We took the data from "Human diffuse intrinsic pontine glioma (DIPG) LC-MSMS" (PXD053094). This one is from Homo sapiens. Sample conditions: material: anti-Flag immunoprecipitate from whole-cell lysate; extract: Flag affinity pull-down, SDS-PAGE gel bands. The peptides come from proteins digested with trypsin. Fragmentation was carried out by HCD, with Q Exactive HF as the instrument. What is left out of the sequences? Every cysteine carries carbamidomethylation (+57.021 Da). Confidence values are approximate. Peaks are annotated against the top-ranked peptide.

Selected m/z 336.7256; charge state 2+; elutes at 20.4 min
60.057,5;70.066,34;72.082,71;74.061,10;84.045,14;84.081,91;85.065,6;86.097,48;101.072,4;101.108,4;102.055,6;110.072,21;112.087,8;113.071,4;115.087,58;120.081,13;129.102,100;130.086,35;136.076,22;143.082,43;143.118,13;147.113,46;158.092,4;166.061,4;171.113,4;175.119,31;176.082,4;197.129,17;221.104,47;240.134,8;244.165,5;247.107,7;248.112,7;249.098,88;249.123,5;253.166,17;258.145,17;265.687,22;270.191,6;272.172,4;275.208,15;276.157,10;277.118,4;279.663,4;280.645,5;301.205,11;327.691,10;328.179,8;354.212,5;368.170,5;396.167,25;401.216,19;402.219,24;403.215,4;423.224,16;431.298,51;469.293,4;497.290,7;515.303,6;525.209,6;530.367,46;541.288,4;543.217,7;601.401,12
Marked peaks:
- 147.113: y1 +K
- 275.208: y2 +K
- 431.298: y4 +GV
- 530.367: y5 +V
- 265.687: y5^2
- 601.401: y6 +A
- 301.205: y6^2
- 143.082: b2 +AA
- 129.102: y1-H2O
- 130.086: y1-NH3
- 115.087: a2
- 72.082: Imm-V
- 84.081: Imm-K-NH3
- 101.108: Imm-K
Plausible peptides:
  AAVGVKK, probability 95%
Modifications: none; Formula: C30H57N9O8; Mass error: +5.4 ppm; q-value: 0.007; From protein: Large ribosomal subunit protein uL4 (RPL4, P36578); Position in protein: 385-391; Taxon: Homo sapiens; Neutral mass: 671.437 Da